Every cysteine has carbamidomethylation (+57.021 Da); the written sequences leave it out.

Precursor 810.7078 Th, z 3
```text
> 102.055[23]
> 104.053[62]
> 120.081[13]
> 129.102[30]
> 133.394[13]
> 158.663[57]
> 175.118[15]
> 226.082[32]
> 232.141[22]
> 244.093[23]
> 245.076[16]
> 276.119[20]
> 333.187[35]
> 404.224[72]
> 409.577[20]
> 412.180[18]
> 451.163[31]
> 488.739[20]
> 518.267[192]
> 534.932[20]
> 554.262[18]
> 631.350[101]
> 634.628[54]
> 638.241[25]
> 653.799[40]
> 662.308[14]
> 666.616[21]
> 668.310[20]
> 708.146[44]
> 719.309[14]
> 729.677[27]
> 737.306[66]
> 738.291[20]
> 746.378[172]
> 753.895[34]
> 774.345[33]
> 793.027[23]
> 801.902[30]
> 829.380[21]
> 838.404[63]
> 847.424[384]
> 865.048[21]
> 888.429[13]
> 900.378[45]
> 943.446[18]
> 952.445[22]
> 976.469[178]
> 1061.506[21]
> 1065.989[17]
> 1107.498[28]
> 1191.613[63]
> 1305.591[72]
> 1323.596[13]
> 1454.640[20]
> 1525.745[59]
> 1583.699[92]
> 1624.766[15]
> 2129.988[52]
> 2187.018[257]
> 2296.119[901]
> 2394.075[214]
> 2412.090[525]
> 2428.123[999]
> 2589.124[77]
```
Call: ENGPEEVKPVDEMETDLNATGR
Match probability: 0.99
Alternative assignments: none
PTMs: none
Chemical formula: C99H160N28O41S
Calculated monoisotopic mass: 2429.1016 Da
Precursor mass error: -0.0 ppm
Share of listed intensity explained: 41%
Cleavages seen: 15 of 21
Species: Homo sapiens
Measured neutral mass: 2429.102 Da
Order not fixed by the main ion series: E1-N2, P4-E5, E6-V7, P9-E12
Assigned peaks: 175.118 is y(1); 232.141 is y(2); 333.187 is y(3); 404.224 is y(4); 518.267 is y(5); 631.350 is y(6); 746.378 is y(7); 847.424 is y(8); 976.469 is y(9); 488.739 is y(9)^2; 1107.498 is y(10); 554.262 is y(10)^2; 774.345 is y(14)^2; 838.404 is y(15)^2; 952.445 is y(17)^2; 2129.988 is y(19); 2187.018 is y(20); 729.677 is y(20)^3; 244.093 is b(2); 1323.596 is b(12); 662.308 is b(12)^2; 1454.640 is b(13); 1583.699 is b(14); 900.378 is b(16)^2; 829.380 is y(15)-18^2; 943.446 is y(17)-18^2; 226.082 is b(2)-18; 638.241 is b(6)-18; 737.306 is b(7)-18; 738.291 is b(7)-17; 1061.506 is b(10)-18; 1305.591 is b(12)-18; 653.799 is b(12)-17^2; 719.309 is b(13)-17^2; 102.055 is a(1); 245.076 is int DE; 104.053 is imm(M)

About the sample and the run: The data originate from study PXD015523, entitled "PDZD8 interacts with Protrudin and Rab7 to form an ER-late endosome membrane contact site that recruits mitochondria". organism=Homo sapiens. Proteolysis: trypsin. Acquired on Q Exactive Plus. Fragment m/z values are singly charged equivalents where a charge could be assigned, and as recorded otherwise.